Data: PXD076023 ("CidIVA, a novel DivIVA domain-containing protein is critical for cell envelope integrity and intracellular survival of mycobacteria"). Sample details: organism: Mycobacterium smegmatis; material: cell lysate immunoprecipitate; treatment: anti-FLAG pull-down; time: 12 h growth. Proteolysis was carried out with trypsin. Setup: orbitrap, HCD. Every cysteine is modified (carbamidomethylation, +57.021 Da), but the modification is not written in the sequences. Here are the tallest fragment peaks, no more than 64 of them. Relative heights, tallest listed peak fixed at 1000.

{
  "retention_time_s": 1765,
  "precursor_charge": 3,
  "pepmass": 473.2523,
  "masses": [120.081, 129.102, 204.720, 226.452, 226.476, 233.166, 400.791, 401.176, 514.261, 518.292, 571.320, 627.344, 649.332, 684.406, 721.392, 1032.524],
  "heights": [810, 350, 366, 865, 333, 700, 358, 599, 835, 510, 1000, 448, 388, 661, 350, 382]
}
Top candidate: RDEIIAAMAQTAK 0.90
Mods: none
Precursor mass error: -3.1 ppm
Intensity explained: 35%
Order taken from the database: R1-E3, A9-K13
Labelled peaks:
129.102,y1-18
401.176,b3
514.261,b4
518.292,y5
627.344,b5
649.332,y6